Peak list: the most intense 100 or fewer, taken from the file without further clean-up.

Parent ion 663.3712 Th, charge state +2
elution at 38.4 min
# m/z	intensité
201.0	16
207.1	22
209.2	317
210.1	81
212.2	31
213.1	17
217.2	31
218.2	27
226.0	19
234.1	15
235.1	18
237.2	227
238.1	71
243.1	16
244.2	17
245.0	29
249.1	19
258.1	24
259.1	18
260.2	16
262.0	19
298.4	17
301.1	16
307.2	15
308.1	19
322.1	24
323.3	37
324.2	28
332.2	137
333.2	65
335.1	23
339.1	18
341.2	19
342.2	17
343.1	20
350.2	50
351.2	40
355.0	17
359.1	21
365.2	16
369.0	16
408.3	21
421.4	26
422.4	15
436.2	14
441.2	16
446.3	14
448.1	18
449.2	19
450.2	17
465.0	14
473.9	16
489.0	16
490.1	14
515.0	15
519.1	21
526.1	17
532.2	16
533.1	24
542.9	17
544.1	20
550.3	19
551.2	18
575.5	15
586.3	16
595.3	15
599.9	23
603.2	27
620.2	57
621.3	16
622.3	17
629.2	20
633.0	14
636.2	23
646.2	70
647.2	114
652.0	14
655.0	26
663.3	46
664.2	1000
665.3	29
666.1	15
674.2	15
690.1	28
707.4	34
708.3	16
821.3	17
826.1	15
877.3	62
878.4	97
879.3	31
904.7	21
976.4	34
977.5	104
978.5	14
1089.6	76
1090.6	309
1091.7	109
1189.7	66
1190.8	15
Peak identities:
* 209.2 = a2
* 237.2 = b2
* 244.2 = y2-18
* 245.0 = y2-17
* 322.1 = a3
* 332.2 = b3-18
* 350.2 = b3
* 449.2 = b4
* 620.2 = y5
* 621.3 = y5 iso1
* 707.4 = y6
* 708.3 = y6 iso1
* 976.4 = y9
* 1089.6 = y10
Best match: HVLVGISPFNSR
Confidence: 99%
Not ruled out: nothing close
Precursor error: +2.0 ppm
Share of listed intensity explained: 23%
Bonds covered: 5 of 11
Protein: Cyclo(L-leucyl-L-leucyl) synthase (yvmC, O34351)
Taxon: Bacillus subtilis
Neutral mass: 1324.728 Da
Order not shown by the fragments: H1-V2, G5-I6, P8-R12

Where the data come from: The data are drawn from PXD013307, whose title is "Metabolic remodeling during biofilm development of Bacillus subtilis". The sample under study is from Bacillus subtilis subsp. subtilis NCIB 3610 = ATCC 6051 = DSM 10. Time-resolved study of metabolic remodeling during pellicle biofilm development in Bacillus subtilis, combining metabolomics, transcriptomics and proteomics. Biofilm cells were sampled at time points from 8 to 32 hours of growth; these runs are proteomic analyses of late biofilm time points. Experimental condition: strain: NCIB 3610; material: pellicle biofilm cells; time: 28 h. The proteins underwent trypsin digestion. The fragmentation method was HCD. Low-resolution MS/MS; allow 0.5 m/z on fragment masses.